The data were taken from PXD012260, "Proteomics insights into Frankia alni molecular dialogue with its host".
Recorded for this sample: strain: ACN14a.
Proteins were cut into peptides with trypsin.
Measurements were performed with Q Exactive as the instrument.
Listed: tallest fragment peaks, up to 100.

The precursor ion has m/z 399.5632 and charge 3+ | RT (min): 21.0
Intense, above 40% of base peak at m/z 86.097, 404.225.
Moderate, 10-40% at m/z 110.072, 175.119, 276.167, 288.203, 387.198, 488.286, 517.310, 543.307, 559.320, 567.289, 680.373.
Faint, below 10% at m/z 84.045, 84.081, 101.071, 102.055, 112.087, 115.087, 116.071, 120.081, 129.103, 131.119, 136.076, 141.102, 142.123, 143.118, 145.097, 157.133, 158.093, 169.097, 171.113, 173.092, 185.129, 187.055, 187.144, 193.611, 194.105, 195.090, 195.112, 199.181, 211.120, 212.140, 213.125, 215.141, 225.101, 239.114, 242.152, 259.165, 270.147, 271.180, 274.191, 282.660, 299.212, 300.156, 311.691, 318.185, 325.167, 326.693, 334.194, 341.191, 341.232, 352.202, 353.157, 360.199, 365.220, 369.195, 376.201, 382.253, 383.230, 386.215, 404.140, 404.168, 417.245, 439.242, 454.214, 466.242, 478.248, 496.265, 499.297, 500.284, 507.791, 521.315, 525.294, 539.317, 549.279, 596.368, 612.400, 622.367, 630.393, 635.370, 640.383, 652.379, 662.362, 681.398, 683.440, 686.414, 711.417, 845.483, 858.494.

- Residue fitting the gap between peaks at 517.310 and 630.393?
  The step is 113.083; leucine or isoleucine (L/I) has residue mass 113.084 and matches it.

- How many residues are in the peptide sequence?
  11 residues long.

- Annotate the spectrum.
  175.119 [y(1) +R]; 276.167 [y(2) +T]; 404.225 [y(3) +Q]; 517.310 [y(4) +L]; 630.393 [y(5) +L]; 845.483 [y(8) +SGA]; 215.141 [b(2) +LT]; 352.202 [b(3) +H]; 567.289 [b(6) +SGA]; 680.373 [b(7) +L]; 158.093 [y(1)-NH3]; 386.215 [y(3)-H2O]; 387.198 [y(3)-NH3]; 193.611 [y(3)-H2O^2+]; 194.105 [y(3)-NH3^2+]; 499.297 [y(4)-H2O]; 500.284 [y(4)-NH3]; 549.279 [b(6)-H2O]; 662.362 [b(7)-H2O]; 187.144 [a(2)]; 652.379 [a(7)]; 157.133 [internal AL-CO]; 185.129 [internal AL]; 211.120 [internal TH-CO]; 225.101 [internal HS]; 239.114 [internal TH]; 242.152 [internal LQ]; 353.157 [internal HSGA]; 84.045 [imm Q-NH3]; 86.097 [imm L/I]; 101.071 [imm Q]; 110.072 [imm H]; 112.087 [imm R-NH3]

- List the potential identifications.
  LTHSGALLQTR
Confidence: 0.99

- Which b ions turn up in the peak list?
  b2, b3, b6 and b7.